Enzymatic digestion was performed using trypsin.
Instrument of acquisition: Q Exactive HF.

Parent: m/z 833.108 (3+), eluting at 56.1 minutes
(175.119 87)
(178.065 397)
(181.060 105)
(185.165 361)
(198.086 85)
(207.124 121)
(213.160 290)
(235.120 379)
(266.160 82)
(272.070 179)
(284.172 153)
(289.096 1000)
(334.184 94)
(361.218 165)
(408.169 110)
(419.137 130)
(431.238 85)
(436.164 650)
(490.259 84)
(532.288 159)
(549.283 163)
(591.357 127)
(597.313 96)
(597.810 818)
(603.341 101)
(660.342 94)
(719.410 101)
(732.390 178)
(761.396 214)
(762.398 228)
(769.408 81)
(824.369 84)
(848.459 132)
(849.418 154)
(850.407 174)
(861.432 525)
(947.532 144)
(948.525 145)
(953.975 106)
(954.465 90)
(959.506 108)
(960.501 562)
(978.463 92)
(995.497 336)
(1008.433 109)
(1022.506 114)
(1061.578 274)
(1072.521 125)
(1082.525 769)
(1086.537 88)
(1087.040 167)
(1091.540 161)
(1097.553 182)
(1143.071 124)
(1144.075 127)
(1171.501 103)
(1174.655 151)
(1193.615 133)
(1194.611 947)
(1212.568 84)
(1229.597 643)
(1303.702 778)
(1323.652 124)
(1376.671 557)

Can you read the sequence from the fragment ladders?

Precursor m/z 833.108 at 3+ works out to 2496.302 Da neutral mass.

y series, C-terminal residue first, counted from water plus a proton (19.018):
y1 175.119: +156.101 = R
y 361.218: +186.099 = a gap that may be W, or S + V (this step gives no order)
y 490.259: +129.041 = E
y 603.341: +113.082 = L/I
y 732.390: +129.049 = E
y 861.432: +129.042 = maybe E
y 960.501: +99.069 = V
y 1097.553: +137.052 = H
y 1194.611: +97.058 = P
y 1323.652: +129.041 = E
MH+ - last y ion: 1173.66 = an unresolved gap

The b-ion series, read from the N-terminus, with a start of 1.007 (one proton):
b2 213.160: +212.153 = a gap that may be L/I + V (this step gives no order)
b 591.357: +378.197 = an unresolved gap
b 719.410: +128.053 = Q
b 848.459: +129.049 = E
b 947.532: +99.073 = V
b 1061.578: +114.046 = N
b 1174.655: +113.077 = L/I
b 1303.702: +129.047 = E

Sequence with mass gaps: [gap 212.153][gap 378.197]QEVNLEPHV[gap 129.042]ELE[gap 186.099]R. L = Leu or Ile.

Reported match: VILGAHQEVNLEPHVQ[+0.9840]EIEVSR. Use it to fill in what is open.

212.153 Da is VI, whose residues add up to 212.152.
378.197 Da is LGAH, whose residues add up to 378.202.
129.042 Da is Q[+0.9840], whose residues add up to 129.043.
186.099 Da is VS, whose residues add up to 186.100.
Whole peptide: calculated 2496.297 Da, measured 2496.302.

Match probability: 99%
Fragment matches: 175.119 y1, 361.218 y3, 490.259 y4, 603.341 y5, 732.390 y6, 861.432 y7, 960.501 y8, 1097.553 y9, 549.283 y9^2, 1194.611 y10, 597.810 y10^2, 1323.652 y11, 953.975 y16^2, 1022.506 y17^2, 1086.537 y19^2, 1143.071 y20^2, 213.160 b2, 591.357 b6, 719.410 b7, 848.459 b8, 947.532 b9, 1061.578 b10, 1174.655 b11, 1303.702 b12, 769.408 b14^2, 185.165 a2, 207.124 internal-PH-28, 235.120 internal-PH, 334.184 internal-PHV, 1087.040 y19^2 13C